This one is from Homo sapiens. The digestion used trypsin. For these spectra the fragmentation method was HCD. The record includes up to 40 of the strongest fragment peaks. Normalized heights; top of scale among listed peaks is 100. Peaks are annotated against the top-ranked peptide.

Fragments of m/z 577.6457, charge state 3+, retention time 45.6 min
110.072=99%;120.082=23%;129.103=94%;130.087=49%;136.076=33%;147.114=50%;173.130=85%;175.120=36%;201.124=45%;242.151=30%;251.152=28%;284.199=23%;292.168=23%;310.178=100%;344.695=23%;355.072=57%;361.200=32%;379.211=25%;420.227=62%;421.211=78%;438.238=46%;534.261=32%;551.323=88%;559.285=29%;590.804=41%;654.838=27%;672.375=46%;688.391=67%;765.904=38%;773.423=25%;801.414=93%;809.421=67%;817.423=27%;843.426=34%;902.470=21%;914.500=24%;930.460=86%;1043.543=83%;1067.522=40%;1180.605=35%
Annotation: 147.114 y1 | 310.178 y2 | 438.238 y3 | 551.323 y4 | 344.695 y5²⁺ | 817.423 y6 | 765.904 y12²⁺ | 809.421 y13²⁺ | 201.124 b2 | 672.375 b6 | 801.414 b7 | 914.500 b8 | 1043.543 b9 | 1180.605 b10 | 590.804 b10²⁺ | 129.103 y1-H2O | 130.087 y1-NH3 | 292.168 y2-H2O | 420.227 y3-H2O | 421.211 y3-NH3 | 173.130 a2 | 773.423 a7 | 242.151 internal LQ | 251.152 internal HL | 379.211 internal HLQ | 110.072 imm(H) | 136.076 imm(Y)
Peptide call: ISSLRN[Deamidated]ELEHLQYK, probability 99%
Molecular formula: C76H123N21O25
Calculated mass: 1729.8999 Da
Precursor error: +8.9 ppm
Measured neutral mass: 1729.915 Da
Order not fixed by the main ion series: S3-N6